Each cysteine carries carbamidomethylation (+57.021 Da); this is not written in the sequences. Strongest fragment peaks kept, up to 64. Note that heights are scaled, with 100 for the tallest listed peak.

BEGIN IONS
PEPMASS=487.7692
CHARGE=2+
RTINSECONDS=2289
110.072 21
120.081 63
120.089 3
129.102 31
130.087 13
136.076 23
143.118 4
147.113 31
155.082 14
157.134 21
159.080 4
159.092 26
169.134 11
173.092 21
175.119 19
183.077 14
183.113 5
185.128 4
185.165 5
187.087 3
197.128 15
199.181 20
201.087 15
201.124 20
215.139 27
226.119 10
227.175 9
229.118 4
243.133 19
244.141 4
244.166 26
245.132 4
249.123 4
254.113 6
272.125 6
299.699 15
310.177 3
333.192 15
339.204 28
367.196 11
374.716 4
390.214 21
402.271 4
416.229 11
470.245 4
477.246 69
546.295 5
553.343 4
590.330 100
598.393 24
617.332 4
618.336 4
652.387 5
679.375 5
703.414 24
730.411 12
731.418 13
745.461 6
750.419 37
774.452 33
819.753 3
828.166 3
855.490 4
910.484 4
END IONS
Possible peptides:
1) EAAILSGWK | 99%
Mods: none
Formula: C45H71N11O13
Theoretical neutral mass: 973.5233 Da
Precursor mass error: +0.6 ppm
Cleavages seen: 7 of 8
From protein: F-box only protein 4 (FBXO4, Q9UKT5)
Residues: 24-32
Protein's organism: Homo sapiens
Stretches of unproven order: E1-A2
Explained peaks: y1-H2O = 129.10; y1-NH3 = 130.09; y1 = 147.11; internal AI-CO = 157.13; immonium W = 159.09; a2 = 173.09; b2-H2O = 183.08; internal LS-H2O = 183.11; internal AI = 185.13; internal IL-CO = 199.18; b2 = 201.09; internal LS = 201.12; internal IL = 227.18; b3-H2O = 254.11; b3 = 272.13; y2 = 333.19; b4-H2O = 367.20; y3 = 390.21; y4 = 477.25; y5 = 590.33; y6 = 703.41; y7 = 774.45

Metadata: Taxon: Homo sapiens. Peptides were fragmented with HCD.